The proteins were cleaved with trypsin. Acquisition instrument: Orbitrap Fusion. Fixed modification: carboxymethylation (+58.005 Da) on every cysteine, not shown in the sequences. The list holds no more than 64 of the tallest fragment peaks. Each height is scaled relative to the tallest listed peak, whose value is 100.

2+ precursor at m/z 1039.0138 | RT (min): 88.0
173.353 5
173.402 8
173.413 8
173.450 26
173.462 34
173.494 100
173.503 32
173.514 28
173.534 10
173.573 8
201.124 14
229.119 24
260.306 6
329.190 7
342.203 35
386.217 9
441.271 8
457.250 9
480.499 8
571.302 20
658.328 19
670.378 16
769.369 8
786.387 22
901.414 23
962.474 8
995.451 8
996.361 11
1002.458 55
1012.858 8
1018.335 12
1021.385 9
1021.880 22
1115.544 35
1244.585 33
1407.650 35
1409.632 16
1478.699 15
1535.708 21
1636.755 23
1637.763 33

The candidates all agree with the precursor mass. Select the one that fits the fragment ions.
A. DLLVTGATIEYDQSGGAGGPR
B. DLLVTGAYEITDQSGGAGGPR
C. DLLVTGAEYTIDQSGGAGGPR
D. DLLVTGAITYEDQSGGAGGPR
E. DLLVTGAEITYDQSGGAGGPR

Answer: B
The b and y ions that match come to 15 for A, 19 for B, 17 for C, 15 for D and 15 for E.

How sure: 99%
Assignments: 201.124 = a2; 229.119 = b2; 329.190 = y3; 342.203 = b3; 386.217 = y4; 441.271 = b4; 457.250 = y5; 571.302 = y7; 658.328 = y8; 670.378 = b7; 786.387 = y9; 901.414 = y10; 962.474 = b9; 1002.458 = y11; 1115.544 = y12; 1244.585 = y13; 1407.650 = y14; 1478.699 = y15; 1535.708 = y16; 1636.755 = y17; 1637.763 = y17 13C